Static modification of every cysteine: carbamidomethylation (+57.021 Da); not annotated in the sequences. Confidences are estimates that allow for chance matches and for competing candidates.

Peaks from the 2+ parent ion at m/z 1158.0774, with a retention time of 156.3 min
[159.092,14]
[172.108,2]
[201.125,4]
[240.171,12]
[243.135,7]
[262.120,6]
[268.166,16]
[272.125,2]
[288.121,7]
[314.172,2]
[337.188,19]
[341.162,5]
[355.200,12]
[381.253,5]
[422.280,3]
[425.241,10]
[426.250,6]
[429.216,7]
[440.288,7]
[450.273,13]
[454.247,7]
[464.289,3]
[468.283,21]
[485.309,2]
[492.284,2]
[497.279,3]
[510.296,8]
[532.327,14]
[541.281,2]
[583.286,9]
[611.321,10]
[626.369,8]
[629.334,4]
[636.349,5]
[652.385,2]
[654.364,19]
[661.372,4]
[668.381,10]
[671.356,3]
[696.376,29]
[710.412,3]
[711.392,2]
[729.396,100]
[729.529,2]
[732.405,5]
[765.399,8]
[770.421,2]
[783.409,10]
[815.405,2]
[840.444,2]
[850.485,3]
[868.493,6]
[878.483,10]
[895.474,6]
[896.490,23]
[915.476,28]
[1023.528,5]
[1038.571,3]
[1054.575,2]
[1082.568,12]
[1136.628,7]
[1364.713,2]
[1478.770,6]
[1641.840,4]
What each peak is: b3 288.121; y4 532.327; y5 661.372; y6 732.405; y7 895.474; y8 1023.528; y9 1136.628; y11 1364.713; y12 1478.770; y13 1641.840
Match: TADLSDAYNDILQYAEPIFR (high, 90%)
Chemical formula: C104H155N25O35 | Theoretical neutral mass: 2314.1117 Da | Precursor mass error: +12.3 ppm | Explained intensity: 11% | Bonds covered: 10 of 19 | Protein's organism: Nematostella vectensis | Neutral mass: 2314.140 Da | Residues the ladder does not order: T1-D3, L4-A7, D10-I11, P17-R20

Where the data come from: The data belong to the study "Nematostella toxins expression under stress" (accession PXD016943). The sample is from Nematostella vectensis. Recorded for this sample: material: whole polyps (3 females pooled); strain: North Carolina population; treatment: control (20 °C, normal conditions). The protease used was trypsin. Fragmentation was carried out by HCD, with Q Exactive as the instrument.